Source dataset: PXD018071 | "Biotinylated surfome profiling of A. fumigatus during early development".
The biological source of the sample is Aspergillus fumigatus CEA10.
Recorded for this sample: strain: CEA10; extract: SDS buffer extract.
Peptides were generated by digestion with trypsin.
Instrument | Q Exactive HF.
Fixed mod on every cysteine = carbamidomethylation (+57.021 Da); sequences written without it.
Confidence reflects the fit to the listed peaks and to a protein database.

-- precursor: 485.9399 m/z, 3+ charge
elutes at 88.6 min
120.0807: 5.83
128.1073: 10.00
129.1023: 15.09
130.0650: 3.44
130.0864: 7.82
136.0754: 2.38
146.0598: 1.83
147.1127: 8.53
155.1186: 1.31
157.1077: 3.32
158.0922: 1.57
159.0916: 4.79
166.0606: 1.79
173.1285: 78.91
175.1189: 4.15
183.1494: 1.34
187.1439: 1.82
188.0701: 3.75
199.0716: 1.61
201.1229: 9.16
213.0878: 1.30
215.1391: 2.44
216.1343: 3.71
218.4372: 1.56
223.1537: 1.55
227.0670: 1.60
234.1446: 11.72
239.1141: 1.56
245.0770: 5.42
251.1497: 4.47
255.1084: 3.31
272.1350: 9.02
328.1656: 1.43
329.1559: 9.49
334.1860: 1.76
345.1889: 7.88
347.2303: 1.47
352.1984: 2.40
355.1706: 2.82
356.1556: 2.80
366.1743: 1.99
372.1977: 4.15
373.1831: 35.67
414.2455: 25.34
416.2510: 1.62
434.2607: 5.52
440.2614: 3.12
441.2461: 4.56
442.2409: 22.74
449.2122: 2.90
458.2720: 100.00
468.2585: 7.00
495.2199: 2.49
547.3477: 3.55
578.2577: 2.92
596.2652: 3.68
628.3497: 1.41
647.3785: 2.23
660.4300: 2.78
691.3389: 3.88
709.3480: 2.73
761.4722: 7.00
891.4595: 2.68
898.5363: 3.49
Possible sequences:
#1 SIEDIHTLLSLSK (99%)
Formula: C64H110N16O22; Mass error: -0.1 ppm; Intensity explained: 35%; Bond coverage: 9 of 12; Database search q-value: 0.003; Organism: Aspergillus fumigatus; Residues whose order the peaks leave open: S1-I2, E3-I5
Peaks accounted for: y_1-H2O at 129.1023 | y_1-NH3 at 130.0864 | y_1 at 147.1127 | a_2 at 173.1285 | b_2 at 201.1229 | y_2-H2O at 216.1343 | y_2 at 234.1446 | IHT-H2O internal at 334.1860 | y_3 at 347.2303 | IHT internal at 352.1984 | DIH internal at 366.1743 | y_4-H2O at 416.2510 | y_4 at 434.2607 | EDIH internal at 495.2199 | y_5 at 547.3477 | y_11++ at 628.3497 | y_6 at 660.4300 | y_7 at 761.4722 | b_8-H2O at 891.4595 | y_8 at 898.5363